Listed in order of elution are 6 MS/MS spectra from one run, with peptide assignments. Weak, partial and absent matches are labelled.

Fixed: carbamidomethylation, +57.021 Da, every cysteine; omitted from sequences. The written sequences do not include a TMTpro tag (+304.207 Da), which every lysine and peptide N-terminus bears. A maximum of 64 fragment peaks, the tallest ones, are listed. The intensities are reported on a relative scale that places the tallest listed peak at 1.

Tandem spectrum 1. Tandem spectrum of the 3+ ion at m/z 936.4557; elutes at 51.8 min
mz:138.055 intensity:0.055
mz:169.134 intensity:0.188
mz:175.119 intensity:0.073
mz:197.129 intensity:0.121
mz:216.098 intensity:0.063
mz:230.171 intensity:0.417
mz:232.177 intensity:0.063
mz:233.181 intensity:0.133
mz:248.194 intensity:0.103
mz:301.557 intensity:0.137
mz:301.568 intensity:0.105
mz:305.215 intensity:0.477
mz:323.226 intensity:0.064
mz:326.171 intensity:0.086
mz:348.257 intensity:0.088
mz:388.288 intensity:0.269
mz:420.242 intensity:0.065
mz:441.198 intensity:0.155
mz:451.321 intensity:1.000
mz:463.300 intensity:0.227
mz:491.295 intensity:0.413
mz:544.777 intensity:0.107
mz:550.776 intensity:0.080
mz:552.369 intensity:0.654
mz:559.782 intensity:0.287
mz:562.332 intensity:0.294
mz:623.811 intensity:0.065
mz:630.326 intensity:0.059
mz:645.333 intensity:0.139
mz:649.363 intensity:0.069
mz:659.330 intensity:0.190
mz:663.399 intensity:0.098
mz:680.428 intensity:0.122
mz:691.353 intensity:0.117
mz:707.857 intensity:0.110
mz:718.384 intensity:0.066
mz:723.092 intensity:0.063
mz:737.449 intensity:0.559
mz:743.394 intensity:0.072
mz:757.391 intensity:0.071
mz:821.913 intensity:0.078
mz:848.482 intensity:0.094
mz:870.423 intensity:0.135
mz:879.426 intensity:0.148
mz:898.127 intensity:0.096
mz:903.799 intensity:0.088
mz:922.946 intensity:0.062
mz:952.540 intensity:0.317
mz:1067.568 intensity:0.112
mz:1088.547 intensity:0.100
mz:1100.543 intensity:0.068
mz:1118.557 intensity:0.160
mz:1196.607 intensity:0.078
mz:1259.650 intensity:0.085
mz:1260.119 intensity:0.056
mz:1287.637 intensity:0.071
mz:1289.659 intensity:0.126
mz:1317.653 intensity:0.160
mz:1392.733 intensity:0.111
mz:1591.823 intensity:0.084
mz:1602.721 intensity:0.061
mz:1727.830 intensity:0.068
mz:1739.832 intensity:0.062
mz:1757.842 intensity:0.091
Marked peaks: 451.32 is y1 | 552.37 is y2 | 680.43 is y3 | 737.45 is y4 | 952.54 is y6 | 1067.57 is y7 | 1196.61 is y8 | 1392.73 is y10 | 1591.82 is y13 | 491.30 is b1 | 562.33 is b2 | 649.36 is b3 | 663.40 is y3-17 | 848.48 is y5-17 | 718.38 is b4-98 | 1118.56 is b7-98 | 559.78 is b7-98^2 | 623.81 is b9-98^2 | 1317.65 is b10-98 | 659.33 is b10-98^2 | 707.86 is b11-98^2 | 757.39 is b12-98^2 | 821.91 is b13-98^2 | 1757.84 is b14-98 | 879.43 is b14-98^2 | 922.95 is b15-98^2 | 463.30 is a1 | 903.80 is precursor-98^3 | 169.13 is internal-PV-28 | 197.13 is internal-PV | 216.10 is internal-SQ | 326.17 is internal-PVE | 441.20 is internal-PVED | 305.22 is intact tag
Putative peptide: WASS[Phospho]REDAGAPVEDSQGQTK
Conf.: 95%
Matched intensity: 69%; Protein: Secretogranin-1 (Chgb, P16014); Position in protein: 97-116; Species: Mus musculus; Observed mass: 2806.345 Da

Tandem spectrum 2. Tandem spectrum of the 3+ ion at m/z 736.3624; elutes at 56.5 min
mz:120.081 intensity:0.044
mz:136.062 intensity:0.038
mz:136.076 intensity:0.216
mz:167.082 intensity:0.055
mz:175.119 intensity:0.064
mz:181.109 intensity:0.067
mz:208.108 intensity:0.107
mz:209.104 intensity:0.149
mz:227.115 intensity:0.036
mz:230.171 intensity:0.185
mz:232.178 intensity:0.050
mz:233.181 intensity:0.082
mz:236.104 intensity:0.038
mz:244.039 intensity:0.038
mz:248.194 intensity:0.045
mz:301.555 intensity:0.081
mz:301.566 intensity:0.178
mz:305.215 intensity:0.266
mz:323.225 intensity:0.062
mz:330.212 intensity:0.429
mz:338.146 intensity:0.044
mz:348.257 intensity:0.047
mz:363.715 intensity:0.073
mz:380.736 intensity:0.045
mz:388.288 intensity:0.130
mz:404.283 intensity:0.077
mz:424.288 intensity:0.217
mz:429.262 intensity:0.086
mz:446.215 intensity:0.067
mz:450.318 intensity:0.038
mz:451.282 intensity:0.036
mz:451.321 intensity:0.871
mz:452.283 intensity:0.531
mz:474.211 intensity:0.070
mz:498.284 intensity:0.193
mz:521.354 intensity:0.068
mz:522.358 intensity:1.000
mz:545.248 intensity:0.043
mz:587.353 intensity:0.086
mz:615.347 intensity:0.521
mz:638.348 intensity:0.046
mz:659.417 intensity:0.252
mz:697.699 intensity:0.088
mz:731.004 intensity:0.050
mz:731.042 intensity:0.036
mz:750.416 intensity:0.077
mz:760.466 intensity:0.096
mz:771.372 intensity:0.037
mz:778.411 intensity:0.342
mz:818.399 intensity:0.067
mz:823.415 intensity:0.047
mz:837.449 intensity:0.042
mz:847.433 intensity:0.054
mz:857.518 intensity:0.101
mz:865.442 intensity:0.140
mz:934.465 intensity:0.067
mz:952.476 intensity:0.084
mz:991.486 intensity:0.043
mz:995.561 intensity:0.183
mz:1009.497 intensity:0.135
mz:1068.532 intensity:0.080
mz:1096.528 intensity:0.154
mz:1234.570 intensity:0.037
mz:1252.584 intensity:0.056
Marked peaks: 451.32 is y1 | 522.36 is y2 | 659.42 is y3 | 330.21 is y3^2 | 760.47 is y4 | 380.74 is y4^2 | 857.52 is y5 | 429.26 is y5^2 | 452.28 is b1 | 615.35 is b2 | 778.41 is b3 | 865.44 is b4 | 952.48 is b5 | 1009.50 is b6 | 1096.53 is b7 | 847.43 is b4-18 | 934.47 is b5-18 | 991.49 is b6-18 | 1252.58 is b9-98 | 424.29 is a1 | 587.35 is a2 | 750.42 is a3 | 837.45 is a4 | 1068.53 is a7 | 181.11 is internal-HA-28 | 209.10 is internal-HA | 120.08 is immonium F | 136.08 is immonium Y | 305.22 is intact tag
Putative peptide: FYYSSGSSS[Phospho]PTHAK
Conf.: 65%
Not ruled out: FYYSSGSS[Phospho]SPTHAK (30%)
Protein: Claudin-11 (Cldn11, Q60771); Position in protein: 190-203; Species: Mus musculus; Observed mass: 2206.065 Da

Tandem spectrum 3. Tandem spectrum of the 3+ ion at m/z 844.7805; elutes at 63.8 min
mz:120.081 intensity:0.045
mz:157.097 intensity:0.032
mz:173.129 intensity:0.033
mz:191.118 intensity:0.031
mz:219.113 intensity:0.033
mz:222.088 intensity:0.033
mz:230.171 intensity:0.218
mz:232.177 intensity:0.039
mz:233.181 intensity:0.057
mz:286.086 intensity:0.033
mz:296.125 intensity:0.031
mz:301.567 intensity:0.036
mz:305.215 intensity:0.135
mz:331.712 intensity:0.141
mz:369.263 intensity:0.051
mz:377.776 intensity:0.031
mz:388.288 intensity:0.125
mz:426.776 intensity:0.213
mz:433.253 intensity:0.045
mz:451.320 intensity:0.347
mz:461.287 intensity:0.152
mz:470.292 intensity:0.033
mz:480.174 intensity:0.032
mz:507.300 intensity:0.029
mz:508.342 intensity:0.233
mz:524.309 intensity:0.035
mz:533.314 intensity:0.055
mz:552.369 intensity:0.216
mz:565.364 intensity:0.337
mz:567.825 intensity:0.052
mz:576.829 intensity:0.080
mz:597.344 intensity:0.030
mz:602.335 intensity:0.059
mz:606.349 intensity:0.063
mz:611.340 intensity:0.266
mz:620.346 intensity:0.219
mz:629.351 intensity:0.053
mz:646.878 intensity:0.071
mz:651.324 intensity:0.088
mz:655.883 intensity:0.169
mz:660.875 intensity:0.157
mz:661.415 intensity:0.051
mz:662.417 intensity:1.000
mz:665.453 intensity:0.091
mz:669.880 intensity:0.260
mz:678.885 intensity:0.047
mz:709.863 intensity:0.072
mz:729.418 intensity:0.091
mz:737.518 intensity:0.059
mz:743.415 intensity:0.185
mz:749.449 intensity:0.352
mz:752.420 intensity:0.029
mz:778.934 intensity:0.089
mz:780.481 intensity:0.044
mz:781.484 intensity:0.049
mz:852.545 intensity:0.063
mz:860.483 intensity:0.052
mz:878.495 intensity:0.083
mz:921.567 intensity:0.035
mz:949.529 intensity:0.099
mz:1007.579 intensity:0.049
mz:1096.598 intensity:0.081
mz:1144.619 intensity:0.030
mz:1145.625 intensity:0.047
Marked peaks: 451.32 is y1 | 508.34 is y2 | 565.36 is y3 | 662.42 is y4 | 331.71 is y4^2 | 749.45 is y5 | 878.50 is y6 | 949.53 is y7 | 1096.60 is y8 | 737.52 is b1 | 369.26 is b1^2 | 852.55 is b2 | 426.78 is b2^2 | 860.48 is y6-18 | 921.57 is b3-98 | 461.29 is b3-98^2 | 533.31 is b5-98^2 | 576.83 is b6-98^2 | 620.35 is b7-98^2 | 669.88 is b8-98^2 | 709.86 is b8-18^2 | 743.42 is b9-98^2 | 778.93 is b10-98^2 | 191.12 is internal-FA-28 | 219.11 is internal-FA | 120.08 is immonium F | 305.22 is intact tag
Putative peptide: KDS[Phospho]GSSSVFAESPGGK
Conf.: 70%
Not ruled out: KDSGS[Phospho]SSVFAESPGGK (25%)
Protein: SRC kinase signaling inhibitor 1 (Srcin1, Q9QWI6); Position in protein: 577-592; Species: Mus musculus; Observed mass: 2531.320 Da

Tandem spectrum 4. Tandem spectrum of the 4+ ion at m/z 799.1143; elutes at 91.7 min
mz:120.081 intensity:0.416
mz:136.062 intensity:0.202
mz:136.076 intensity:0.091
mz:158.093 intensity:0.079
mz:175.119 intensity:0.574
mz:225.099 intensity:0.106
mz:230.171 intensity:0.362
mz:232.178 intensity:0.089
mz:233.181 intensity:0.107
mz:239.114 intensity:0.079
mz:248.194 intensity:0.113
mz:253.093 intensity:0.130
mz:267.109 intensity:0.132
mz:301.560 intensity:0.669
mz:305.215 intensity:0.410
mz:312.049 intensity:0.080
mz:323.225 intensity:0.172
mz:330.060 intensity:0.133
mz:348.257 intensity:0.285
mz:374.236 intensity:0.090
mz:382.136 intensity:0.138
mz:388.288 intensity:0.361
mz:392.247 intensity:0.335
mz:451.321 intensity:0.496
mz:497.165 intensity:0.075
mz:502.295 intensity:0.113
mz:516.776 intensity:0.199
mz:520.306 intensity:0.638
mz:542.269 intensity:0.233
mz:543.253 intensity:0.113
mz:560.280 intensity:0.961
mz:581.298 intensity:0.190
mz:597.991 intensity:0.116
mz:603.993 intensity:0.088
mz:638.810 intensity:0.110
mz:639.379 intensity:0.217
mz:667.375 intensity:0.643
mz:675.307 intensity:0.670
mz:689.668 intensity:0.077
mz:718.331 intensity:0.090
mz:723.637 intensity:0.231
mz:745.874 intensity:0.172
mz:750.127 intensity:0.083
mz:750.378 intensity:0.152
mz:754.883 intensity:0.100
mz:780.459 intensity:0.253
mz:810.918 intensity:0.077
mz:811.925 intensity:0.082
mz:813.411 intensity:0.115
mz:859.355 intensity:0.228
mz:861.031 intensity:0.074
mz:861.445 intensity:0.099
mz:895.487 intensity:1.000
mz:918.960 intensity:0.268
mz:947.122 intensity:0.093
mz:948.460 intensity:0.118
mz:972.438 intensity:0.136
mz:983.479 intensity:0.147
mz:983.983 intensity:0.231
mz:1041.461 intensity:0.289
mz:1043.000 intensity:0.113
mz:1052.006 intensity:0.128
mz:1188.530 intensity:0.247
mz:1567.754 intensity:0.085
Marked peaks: 175.12 is y1 | 560.28 is y4 | 675.31 is y5 | 392.25 is b1 | 520.31 is b2 | 667.38 is b3 | 780.46 is b4 | 895.49 is b5 | 516.78 is b6^2 | 581.30 is b7^2 | 638.81 is b8^2 | 603.99 is b10^3 | 158.09 is y1-17 | 542.27 is y4-18 | 543.25 is y4-17 | 859.36 is y7-98 | 972.44 is y8-98 | 502.30 is b2-18 | 639.38 is a3 | 225.10 is internal-DH-28 | 239.11 is internal-HE-28 | 253.09 is internal-DH | 267.11 is internal-HE | 382.14 is internal-DHE | 497.17 is internal-DHED | 120.08 is immonium F | 305.22 is intact tag
Putative peptide: SQFLDHEDTKFS[Phospho]LS[Phospho]DDQQER
Conf.: 75%
Not ruled out: SQFLDHEDT[Phospho]KFSLS[Phospho]DDQQER (20%)
Protein: Ankyrin repeat domain-containing protein 11 (Ankrd11, E9Q4F7); Position in protein: 825-844; Species: Mus musculus; Observed mass: 3192.428 Da

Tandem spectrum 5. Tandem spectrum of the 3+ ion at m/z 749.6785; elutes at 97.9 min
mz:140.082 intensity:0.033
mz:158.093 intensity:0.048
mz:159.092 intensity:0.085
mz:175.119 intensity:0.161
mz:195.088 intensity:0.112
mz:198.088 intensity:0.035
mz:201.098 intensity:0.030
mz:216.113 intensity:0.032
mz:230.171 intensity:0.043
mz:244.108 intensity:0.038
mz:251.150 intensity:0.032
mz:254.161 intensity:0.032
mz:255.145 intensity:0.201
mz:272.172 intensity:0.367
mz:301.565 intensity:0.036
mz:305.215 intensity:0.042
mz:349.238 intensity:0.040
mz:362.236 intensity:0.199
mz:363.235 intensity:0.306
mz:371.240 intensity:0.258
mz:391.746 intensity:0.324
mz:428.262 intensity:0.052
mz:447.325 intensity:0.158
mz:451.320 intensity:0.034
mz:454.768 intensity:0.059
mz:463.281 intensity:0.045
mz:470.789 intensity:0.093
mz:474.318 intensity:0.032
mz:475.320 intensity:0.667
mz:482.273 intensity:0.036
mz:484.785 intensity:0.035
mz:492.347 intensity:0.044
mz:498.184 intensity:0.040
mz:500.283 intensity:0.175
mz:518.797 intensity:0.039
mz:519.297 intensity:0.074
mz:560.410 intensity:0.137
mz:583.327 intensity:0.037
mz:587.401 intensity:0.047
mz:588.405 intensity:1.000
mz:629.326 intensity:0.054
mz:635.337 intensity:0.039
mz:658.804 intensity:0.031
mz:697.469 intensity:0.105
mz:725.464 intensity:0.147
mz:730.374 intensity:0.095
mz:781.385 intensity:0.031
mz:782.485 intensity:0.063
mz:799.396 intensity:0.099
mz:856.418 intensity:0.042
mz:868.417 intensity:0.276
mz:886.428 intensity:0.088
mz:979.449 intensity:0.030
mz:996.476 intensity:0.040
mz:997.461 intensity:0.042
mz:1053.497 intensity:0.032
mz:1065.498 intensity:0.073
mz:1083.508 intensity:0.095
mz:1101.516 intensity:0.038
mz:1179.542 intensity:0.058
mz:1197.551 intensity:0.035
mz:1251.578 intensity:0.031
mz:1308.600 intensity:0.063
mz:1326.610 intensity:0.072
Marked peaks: 175.12 is y1 | 272.17 is y2 | 371.24 is y3 | 500.28 is y4 | 629.33 is y5 | 730.37 is y6 | 362.24 is b1 | 475.32 is b2 | 588.41 is b3 | 725.46 is b4 | 363.24 is b4^2 | 782.49 is b5 | 391.75 is b5^2 | 484.79 is b6^2 | 158.09 is y1-17 | 254.16 is y2-18 | 255.15 is y2-17 | 482.27 is y4-18 | 799.40 is y7-98 | 886.43 is y8-98 | 519.30 is b7-98^2 | 583.33 is b8-98^2 | 447.33 is a2 | 560.41 is a3 | 697.47 is a4 | 195.09 is internal-HG | 216.11 is internal-GW-28 | 244.11 is internal-GW | 251.15 is internal-LH | 159.09 is immonium W | 305.22 is intact tag
Putative peptide: GLLHGWS[Phospho]QSS[Phospho]TEEVPR
Conf.: 80%
Not ruled out: GLLHGWS[Phospho]QS[Phospho]STEEVPR (15%)
Protein: Sorbin and SH3 domain-containing protein 2 (Sorbs2, Q3UTJ2); Position in protein: 568-583; Species: Mus musculus; Observed mass: 2246.014 Da

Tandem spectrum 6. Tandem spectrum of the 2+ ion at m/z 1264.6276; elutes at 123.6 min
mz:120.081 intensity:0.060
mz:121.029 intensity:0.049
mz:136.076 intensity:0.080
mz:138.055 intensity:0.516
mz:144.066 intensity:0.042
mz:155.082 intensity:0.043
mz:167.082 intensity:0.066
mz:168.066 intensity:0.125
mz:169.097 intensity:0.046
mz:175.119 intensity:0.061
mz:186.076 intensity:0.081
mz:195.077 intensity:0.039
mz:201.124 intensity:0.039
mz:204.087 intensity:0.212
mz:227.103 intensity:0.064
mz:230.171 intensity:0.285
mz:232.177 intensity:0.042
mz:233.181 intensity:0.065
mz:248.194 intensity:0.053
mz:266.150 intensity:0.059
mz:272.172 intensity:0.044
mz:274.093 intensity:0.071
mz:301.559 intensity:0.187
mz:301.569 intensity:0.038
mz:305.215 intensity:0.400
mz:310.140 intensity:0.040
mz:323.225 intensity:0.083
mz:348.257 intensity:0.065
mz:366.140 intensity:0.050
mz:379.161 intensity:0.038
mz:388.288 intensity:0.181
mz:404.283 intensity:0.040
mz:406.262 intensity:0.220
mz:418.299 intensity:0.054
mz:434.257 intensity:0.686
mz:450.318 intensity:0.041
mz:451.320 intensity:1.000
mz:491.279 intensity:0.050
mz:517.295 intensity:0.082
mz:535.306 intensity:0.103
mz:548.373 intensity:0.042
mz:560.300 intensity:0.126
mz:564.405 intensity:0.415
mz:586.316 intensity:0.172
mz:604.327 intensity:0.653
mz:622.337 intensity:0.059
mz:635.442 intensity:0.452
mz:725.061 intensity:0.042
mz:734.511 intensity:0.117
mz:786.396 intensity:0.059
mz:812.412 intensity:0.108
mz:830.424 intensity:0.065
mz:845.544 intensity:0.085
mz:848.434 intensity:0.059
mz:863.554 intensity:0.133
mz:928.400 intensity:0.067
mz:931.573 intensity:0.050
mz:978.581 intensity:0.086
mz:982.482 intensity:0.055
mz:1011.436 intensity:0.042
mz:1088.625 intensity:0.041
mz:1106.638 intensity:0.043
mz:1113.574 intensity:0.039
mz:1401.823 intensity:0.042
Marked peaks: 451.32 is y1 | 564.41 is y2 | 635.44 is y3 | 734.51 is y4 | 863.55 is y5 | 978.58 is y6 | 1106.64 is y7 | 434.26 is b1 | 535.31 is b2 | 928.40 is b5 | 845.54 is y5-18 | 1088.63 is y7-18 | 1401.82 is y10-98 | 517.30 is b2-18 | 604.33 is b3-98 | 830.42 is b5-98 | 1011.44 is b6-18 | 406.26 is a1 | 227.10 is internal-PE | 305.22 is intact tag
Putative peptide: ETS[Phospho]PETS[Phospho]LIQDEVALK
Conf.: 65%
Not ruled out: ETS[Phospho]PET[Phospho]SLIQDEVALK (15%); ETSPET[Phospho]S[Phospho]LIQDEVALK (15%)
Protein: Microtubule-associated protein 2 (Map2, P20357); Position in protein: 1159-1174; Species: Mus musculus; Observed mass: 2527.241 Da

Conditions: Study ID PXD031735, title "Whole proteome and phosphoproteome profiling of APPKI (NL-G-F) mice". This one is from Mus musculus. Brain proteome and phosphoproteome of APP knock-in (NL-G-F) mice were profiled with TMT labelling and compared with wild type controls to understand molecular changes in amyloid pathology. Sample details: material: brain. Protease for the digest: trypsin. The instrument in this experiment was Q Exactive HF; ions were fragmented by HCD.